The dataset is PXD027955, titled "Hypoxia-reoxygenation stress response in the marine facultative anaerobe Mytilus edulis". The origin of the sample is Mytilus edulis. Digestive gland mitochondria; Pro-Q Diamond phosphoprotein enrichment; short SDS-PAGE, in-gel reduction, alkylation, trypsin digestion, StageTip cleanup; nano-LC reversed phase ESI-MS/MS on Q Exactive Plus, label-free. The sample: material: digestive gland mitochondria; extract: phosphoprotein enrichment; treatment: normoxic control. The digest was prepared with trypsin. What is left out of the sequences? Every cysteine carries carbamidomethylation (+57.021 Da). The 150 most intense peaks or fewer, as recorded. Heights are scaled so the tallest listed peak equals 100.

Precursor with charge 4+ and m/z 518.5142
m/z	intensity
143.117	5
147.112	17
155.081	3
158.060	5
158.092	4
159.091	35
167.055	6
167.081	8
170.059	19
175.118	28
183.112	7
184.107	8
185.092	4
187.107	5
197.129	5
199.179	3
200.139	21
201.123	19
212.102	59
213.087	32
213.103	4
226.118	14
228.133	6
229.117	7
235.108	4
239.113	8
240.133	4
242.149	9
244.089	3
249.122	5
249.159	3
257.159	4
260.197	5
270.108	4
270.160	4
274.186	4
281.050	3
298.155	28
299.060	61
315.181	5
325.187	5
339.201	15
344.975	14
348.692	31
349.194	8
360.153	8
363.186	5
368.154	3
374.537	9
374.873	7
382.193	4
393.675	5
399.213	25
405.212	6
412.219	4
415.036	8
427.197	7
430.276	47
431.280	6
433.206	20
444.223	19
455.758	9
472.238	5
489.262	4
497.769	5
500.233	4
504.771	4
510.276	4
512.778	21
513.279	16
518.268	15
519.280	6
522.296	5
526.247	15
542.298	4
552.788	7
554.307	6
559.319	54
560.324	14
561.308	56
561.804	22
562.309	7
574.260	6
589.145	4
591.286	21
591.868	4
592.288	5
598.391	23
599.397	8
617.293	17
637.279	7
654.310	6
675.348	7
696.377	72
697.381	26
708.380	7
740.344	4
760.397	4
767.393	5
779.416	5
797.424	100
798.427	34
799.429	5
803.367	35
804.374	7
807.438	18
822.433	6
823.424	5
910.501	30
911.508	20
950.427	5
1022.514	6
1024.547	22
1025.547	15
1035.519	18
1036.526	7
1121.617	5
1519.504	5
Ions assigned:
797.424 → y7
696.377 → y6
212.102 → internal PN
561.308 → y10(2+)
559.319 → y5
430.276 → y4
803.367 → b6
159.091 → imm(W)
798.427 → y7+i
213.087 → internal PD
348.692 → y6(2+)
910.501 → y8
175.118 → y1
298.155 → b2-17
697.381 → y6+i
399.213 → y7(2+)
1024.547 → y9
561.804 → y10(2+)+i
591.286 → b4
512.778 → y9(2+)
200.139 → internal NI-28
911.508 → y8+i
444.223 → b3
513.279 → y9(2+)+i
1025.547 → y9+i
560.324 → y5+i
374.537 → y10(3+)
455.758 → y8(2+)
360.153 → internal FPD
349.194 → y6(2+)+i
184.107 → internal PN-28
239.113 → internal TH
374.873 → y10(3+)+i
552.788 → y10-17(2+)
804.374 → b6+i
427.197 → b3-17
562.309 → y10(2+)+2i
431.280 → y4+i
574.260 → b4-17
405.212 → internal KEF
228.133 → internal NI
592.288 → b4+i
1121.617 → y10
799.429 → y7+2i
315.181 → b2
950.427 → b7
779.416 → y7-18
393.675 → b6-17(2+)
325.187 → internal PNI
185.092 → internal PD-28
213.103 → internal PN+i
257.159 → y2-17
158.092 → b2(2+)
274.186 → y2
542.298 → y5-17
368.154 → internal THE
Peptide matches:
1) WKEFPDFPNITHEGVVR | 99%
Calculated monoisotopic mass: 2070.0323 Da; Mass error: -2.2 ppm; Share of listed intensity explained: 66%; Bond coverage: 13 of 16; Order taken from the database: W1-K2, P5-D6, G14-V15